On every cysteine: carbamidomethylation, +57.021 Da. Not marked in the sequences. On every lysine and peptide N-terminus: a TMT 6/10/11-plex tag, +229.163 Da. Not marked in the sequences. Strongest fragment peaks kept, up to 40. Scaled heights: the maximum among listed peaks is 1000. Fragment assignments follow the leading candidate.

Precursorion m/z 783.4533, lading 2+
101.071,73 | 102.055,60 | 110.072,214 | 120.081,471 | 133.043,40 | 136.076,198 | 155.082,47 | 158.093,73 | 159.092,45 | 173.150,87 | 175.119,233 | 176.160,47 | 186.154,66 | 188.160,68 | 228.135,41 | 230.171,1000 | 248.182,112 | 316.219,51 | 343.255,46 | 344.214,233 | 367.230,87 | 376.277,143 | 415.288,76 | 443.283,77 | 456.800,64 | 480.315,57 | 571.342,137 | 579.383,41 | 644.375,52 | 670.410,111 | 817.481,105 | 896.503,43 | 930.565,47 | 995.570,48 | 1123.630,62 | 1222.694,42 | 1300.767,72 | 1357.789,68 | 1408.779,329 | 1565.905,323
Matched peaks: 101.071 [Q immonium], 120.081 [F immonium], 158.093 [y1-17], 175.119 [y1], 230.171 [tag ion], 316.219 [a1], 344.214 [b1], 415.288 [a2], 443.283 [b2], 571.342 [b3], 670.410 [b4], 817.481 [b5], 896.503 [y8], 930.565 [b6], 995.570 [y9], 1123.630 [y10], 1222.694 [y11], 1565.905 [prec]
ID: NVQVFLISGGFR
Estimated probability: 0.99
Modified residues: only the fixed ones
Calculated mass: 1564.8929 Da
Cleavages seen: 7 of 11
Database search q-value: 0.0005
Protein match: Phosphoserine phosphatase (PSPH, P78330)

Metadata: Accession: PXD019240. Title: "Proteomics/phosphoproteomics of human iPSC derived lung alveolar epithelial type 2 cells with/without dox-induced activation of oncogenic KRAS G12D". Species of origin: Homo sapiens. Sample conditions: strain: iPSC line with NKX2-1 GFP and SFTPC tdTomato reporters; material: iPSC-derived alveolar epithelial type 2 cells; genotype: doxycycline-inducible KRAS G12D in AAVS1; extract: whole proteome; tmt mix: doxycycline vs vehicle. Enzymatic digestion was performed using trypsin. The mass spectrometer used for acquisition was Q Exactive HF-X. Peaks come from MaxQuant's processed lists, in which most multiply charged fragments are given as 1+.